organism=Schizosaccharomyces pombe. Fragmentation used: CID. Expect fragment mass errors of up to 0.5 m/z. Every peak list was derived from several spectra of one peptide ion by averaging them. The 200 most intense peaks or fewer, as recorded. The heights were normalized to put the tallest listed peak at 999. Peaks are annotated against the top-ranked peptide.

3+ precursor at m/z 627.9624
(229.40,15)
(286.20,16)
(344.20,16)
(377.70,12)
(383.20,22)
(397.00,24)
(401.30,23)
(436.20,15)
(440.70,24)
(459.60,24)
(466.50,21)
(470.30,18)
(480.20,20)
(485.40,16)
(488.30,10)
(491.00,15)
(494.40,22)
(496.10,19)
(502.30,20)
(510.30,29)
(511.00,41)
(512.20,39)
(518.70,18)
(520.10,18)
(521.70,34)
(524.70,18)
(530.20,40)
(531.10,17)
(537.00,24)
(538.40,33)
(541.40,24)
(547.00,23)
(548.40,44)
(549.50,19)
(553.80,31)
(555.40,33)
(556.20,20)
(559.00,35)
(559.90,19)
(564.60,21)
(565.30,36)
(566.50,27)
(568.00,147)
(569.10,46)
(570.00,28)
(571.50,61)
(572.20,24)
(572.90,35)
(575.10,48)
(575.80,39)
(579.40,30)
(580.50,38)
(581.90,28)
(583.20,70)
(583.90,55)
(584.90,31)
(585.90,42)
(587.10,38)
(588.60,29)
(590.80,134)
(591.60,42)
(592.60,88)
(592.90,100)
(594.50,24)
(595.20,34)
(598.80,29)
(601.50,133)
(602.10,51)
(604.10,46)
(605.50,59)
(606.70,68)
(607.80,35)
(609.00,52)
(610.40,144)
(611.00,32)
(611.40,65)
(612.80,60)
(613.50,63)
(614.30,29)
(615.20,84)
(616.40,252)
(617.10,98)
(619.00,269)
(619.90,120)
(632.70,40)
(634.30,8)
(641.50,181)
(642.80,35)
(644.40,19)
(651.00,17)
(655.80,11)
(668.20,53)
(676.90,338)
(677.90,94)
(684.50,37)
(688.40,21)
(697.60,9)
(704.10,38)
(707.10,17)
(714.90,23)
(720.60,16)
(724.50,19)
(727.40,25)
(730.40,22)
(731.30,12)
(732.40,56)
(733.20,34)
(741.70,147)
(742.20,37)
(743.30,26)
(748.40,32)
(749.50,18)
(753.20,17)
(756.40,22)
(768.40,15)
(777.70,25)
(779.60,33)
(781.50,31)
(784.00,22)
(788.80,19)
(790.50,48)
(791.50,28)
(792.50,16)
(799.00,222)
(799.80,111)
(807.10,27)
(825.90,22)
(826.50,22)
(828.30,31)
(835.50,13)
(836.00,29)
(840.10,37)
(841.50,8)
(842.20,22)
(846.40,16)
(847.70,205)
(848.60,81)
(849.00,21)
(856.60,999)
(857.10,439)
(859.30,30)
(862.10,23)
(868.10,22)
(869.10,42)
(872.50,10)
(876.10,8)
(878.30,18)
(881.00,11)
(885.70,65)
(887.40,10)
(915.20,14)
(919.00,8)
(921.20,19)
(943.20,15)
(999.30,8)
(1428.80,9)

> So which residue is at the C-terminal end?
Lysine, K.

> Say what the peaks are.
510.30: y4, 568.00: y10++, 641.50: y11++, 676.90: y12++, 741.70: y13++, 799.00: y14++, 856.60: y15++, 401.30: b4, 530.20: b5, 748.40: b7, 615.20: b11++, 383.20: b4-H2O, 847.70: y15-H2O++ or y15-NH3++, 531.10: b5 iso1, 749.50: b7 iso1

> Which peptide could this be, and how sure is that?
GLDDEAFNNDHSGLIHK (firm)

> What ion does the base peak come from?
The m/z 856.60 peak is y15++, meaning the last 15 residues (DDEAFNNDHSGLIHK), charge 2+.

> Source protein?
Uncharacterized protein C19A8.11c (SPAC19A8.11c, O13827), residues 28 to 44.